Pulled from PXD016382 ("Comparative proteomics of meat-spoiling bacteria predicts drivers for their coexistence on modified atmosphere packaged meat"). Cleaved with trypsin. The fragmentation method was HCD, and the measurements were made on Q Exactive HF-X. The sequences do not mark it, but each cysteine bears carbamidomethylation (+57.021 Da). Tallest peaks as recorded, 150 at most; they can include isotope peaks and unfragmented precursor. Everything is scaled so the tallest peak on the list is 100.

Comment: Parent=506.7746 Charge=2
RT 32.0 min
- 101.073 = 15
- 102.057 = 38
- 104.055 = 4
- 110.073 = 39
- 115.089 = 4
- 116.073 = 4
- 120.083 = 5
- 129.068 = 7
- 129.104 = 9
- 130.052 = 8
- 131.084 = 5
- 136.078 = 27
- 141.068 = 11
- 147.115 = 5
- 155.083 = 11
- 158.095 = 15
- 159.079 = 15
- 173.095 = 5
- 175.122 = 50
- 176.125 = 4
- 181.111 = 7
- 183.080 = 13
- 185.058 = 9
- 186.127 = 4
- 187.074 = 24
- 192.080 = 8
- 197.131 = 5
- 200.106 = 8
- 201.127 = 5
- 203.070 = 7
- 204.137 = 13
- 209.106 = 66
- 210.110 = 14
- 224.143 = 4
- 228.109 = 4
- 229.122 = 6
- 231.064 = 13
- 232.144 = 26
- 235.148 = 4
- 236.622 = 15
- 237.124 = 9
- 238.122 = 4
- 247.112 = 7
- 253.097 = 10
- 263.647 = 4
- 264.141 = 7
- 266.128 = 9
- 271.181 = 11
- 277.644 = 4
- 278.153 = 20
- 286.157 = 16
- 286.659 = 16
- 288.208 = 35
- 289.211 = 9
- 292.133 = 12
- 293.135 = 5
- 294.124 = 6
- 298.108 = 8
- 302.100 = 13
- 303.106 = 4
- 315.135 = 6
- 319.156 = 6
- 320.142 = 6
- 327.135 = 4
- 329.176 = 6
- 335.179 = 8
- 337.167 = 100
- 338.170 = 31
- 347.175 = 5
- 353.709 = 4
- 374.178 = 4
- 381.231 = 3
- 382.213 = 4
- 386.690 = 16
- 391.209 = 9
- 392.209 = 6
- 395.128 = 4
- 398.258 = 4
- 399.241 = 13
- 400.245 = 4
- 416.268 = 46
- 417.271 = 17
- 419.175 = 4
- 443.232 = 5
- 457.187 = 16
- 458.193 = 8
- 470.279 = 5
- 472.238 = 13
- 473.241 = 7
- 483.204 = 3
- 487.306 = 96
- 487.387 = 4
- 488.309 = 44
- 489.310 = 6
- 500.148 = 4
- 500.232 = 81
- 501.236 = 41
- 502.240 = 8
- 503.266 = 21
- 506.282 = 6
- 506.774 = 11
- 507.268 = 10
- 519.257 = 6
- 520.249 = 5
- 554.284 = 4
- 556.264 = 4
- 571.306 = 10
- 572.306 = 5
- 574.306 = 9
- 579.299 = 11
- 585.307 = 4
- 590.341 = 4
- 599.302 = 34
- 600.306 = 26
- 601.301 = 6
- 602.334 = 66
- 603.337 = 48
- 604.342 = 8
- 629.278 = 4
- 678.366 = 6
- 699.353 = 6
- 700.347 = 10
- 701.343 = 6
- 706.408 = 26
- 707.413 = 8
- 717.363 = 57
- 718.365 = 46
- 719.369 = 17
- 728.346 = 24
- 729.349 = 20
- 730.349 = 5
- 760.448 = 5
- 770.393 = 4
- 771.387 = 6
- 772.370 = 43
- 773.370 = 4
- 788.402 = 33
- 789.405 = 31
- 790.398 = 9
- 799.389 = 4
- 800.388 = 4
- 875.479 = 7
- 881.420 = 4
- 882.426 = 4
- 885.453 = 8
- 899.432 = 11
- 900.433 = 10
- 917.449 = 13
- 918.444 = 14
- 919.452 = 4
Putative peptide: HDAVGVVMGK
Confidence in the match: 90%
Close rivals: none
Formula: C43H73N13O13S; Calculated monoisotopic mass: 1011.5172 Da; Error: +17.3 ppm; Explained intensity: 6%; Cleavages seen: 7 of 9; Precursor neutral mass: 1011.535 Da
Assignments: 110.073 immonium H, 204.137 y2, 506.774 p^2+, 579.299 b6, 253.097 b2, 129.104 y1-H2O, 335.179 y3, 875.479 y9, 678.366 b7, 760.448 y8, 147.115 y1, 590.341 y6, 104.055 immonium M, 186.127 y2-H2O
Likely co-fragmented peptide: AHQYVEADDAQLR [z=3] - 175.122 y1, 209.106 b2, 288.208 y2, 337.167 b3, 416.268 y3, 487.306 y4, 500.232 b4, 599.302 b5, 602.334 y5, 717.363 y6, 728.346 b6, 788.402 y7, 799.389 b7, 917.449 y8